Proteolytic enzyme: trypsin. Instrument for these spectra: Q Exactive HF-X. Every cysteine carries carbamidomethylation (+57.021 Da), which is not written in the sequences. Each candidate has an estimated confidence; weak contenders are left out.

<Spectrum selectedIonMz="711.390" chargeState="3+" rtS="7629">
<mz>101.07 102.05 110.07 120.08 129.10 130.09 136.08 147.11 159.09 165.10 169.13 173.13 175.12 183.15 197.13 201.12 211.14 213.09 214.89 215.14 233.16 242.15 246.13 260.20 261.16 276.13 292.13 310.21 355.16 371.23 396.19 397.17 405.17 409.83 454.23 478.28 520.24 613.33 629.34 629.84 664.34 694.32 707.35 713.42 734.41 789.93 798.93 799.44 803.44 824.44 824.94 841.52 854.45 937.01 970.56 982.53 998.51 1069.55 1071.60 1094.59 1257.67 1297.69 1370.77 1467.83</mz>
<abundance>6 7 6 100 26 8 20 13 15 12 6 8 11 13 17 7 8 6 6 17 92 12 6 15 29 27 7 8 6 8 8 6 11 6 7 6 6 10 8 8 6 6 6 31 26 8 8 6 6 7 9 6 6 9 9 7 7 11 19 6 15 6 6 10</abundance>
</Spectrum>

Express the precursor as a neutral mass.
The m/z less the proton mass (1.00728), all multiplied by 3, is 2131.148 Da.

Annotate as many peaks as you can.
147.11 y1 +K | 260.20 y2 +I | 713.42 y6 | 841.52 y7 +K | 970.56 y8 +E | 1071.60 y9 +T | 1257.67 y10 +W | 629.34 y10^2+ | 1370.77 y11 +L | 1467.83 y12 +P | 734.41 y12^2+ | 798.93 y13^2+ +E | 261.16 b2 +FI | 129.10 y1-18 | 130.09 y1-17 | 371.23 y3-18 | 789.93 y13-18^2+ | 854.45 y14-17^2+ | 233.16 a2 | 183.15 internal PL-28 | 211.14 internal PL | 276.13 internal FQ | 355.16 internal QEP | 405.17 internal FQE | 454.23 internal PNIE | 101.07 imm. Q | 102.05 imm. E | 120.08 imm. F | 159.09 imm. W | 629.84 y10^2+ iso1

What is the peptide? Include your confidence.
- FIFQEPLWTEKPNIEIK (prob. 0.90)